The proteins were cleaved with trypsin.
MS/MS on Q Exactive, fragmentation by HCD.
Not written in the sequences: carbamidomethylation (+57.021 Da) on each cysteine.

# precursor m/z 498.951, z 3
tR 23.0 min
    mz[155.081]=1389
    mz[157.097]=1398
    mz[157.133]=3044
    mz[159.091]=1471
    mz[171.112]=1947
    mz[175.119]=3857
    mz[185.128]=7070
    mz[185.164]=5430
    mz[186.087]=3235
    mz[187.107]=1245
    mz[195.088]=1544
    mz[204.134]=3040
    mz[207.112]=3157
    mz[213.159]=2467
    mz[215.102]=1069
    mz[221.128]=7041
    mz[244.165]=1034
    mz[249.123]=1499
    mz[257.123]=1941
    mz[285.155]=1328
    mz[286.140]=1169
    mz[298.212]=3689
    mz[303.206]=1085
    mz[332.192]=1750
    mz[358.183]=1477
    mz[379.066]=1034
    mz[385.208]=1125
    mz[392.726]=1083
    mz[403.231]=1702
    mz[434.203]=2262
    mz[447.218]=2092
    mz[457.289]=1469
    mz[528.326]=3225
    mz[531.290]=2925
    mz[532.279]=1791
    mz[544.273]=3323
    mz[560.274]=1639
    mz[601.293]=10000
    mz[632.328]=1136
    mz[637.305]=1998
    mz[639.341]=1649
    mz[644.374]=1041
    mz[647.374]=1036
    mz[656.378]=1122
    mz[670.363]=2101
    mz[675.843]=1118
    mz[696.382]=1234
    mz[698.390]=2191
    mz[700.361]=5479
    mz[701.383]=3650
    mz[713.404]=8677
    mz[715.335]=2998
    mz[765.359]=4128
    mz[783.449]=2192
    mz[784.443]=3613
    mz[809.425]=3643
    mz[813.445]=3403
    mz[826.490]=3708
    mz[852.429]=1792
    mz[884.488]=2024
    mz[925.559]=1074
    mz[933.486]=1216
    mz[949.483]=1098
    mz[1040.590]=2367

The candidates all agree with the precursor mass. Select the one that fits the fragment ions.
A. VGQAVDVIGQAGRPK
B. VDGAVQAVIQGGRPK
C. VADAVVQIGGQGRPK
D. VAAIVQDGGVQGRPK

Answer: A
Match counts for b and y ions: 11 for A, 5 for B, 5 for C and 4 for D.

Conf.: 99%
Matched peaks:
  244.165 y2 +PK
  457.289 y4 +GR
  528.326 y5 +A
  656.378 y6 +Q
  713.404 y7 +G
  826.490 y8 +I
  925.559 y9 +V
  1040.590 y10 +D
  698.390 y14²⁺
  157.097 b2 +VG
  285.155 b3 +Q
  696.382 y7-NH3